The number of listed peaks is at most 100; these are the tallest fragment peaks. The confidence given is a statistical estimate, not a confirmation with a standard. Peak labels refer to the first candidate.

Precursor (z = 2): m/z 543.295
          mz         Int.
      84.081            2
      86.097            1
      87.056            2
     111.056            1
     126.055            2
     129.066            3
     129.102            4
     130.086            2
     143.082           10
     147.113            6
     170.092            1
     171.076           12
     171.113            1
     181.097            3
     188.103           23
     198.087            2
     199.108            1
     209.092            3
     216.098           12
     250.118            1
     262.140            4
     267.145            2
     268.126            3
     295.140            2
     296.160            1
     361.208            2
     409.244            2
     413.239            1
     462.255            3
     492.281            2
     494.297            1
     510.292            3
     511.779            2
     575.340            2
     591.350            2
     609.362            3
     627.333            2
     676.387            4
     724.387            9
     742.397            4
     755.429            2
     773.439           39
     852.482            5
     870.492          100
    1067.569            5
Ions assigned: y(1) = 147.113, y(2) = 262.140, y(3) = 361.208, y(4) = 462.255, y(5) = 575.340, y(6) = 676.387, y(7) = 773.439, y(8) = 870.492, b(2) = 216.098, y(1)-H2O = 129.102, y(1)-NH3 = 130.086, y(7)-H2O = 755.429, y(8)-H2O = 852.482, b(2)-H2O = 198.087, b(3)-H2O = 295.140, a(1) = 87.056, a(2) = 188.103, internal-TP-CO = 171.113, internal-TP-H2O = 181.097, internal-TP = 199.108, internal-TPP = 296.160, internal-PPTL = 409.244, internal-PTLT = 413.239, internal-PPTLT = 510.292, internal-PPTLTV = 609.362, internal-PTLTVD = 627.333, K-NH3 immonium = 84.081, L/I immonium = 86.097
ID: NTPPTLTVDK
Reliability: 99%
Modified residues: none
Calculated mass: 1084.5764 Da
Intensity explained: 79%
Bond coverage: 8 of 9
Protein: Putative Surface associated S-layer protein (NCAV_0187, A0A2K5AP30)
Specificity: one end was not made by the enzyme
Residues whose order the peaks leave open: N1-T2

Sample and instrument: Sampled organism(s): Candidatus Nitrosocaldus cavascurensis. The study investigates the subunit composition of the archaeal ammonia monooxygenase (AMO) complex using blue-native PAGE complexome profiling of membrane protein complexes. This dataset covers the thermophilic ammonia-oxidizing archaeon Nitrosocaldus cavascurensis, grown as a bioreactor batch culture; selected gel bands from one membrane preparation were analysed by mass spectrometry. The sample: material: cell membrane fraction; medium: freshwater medium with 1 mM ammonium chloride and 1 mM pyruvate; setting: bioreactor batch culture at 68 °C, pH 7.0; extract: n-dodecyl-beta-D-maltoside solubilized membrane proteins, blue-native PAGE gel bands. Digestion enzyme: trypsin. Measured on Q Exactive HF. Fragment peaks have been charge-reduced to 1+ wherever their charge could be determined.